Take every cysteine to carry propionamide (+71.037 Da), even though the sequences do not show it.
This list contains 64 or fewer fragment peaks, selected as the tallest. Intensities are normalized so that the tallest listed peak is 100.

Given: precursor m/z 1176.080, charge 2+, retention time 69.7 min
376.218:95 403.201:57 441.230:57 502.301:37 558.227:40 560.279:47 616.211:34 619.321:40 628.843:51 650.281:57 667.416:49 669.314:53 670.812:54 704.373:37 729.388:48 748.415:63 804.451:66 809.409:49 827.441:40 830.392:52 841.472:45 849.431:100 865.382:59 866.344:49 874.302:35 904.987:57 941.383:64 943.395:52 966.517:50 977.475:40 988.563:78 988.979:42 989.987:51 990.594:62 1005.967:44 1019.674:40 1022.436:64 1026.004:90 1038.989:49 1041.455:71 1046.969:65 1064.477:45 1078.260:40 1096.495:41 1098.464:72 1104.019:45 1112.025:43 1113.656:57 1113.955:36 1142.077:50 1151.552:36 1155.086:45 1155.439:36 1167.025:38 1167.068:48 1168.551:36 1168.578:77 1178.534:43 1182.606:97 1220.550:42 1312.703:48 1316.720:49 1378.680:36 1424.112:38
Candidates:
1. KGDTFSCMVGHEALPLAFTQK | very likely, 90%
Mods: only the fixed ones; Chemical formula: C104H163N27O31S2; Monoisotopic mass: 2350.1450 Da; Cleavages seen: 7 of 20; Source protein: Immunoglobulin heavy constant alpha 1 (IGHA1, P01876); Protein's organism: Homo sapiens
Labelled peaks:
m/z 376.218: y3
m/z 619.321: y11-NH3++
m/z 804.451: y7
m/z 849.431: y15-H2O++
m/z 941.383: b8
m/z 988.563: y9
m/z 1022.436: b9-H2O
m/z 1026.004: y18++
m/z 1038.989: b19++
m/z 1112.025: y20++
m/z 1167.068: p-H2O++

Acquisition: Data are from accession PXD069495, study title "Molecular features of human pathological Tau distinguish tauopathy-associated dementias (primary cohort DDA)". Organism of origin: Homo sapiens. Sample conditions: material: cerebral cortex; clinical group: Alzheimer disease; extract: sarkosyl-insoluble fraction. Protein digestion was performed with trypsin. Run on timsTOF Pro.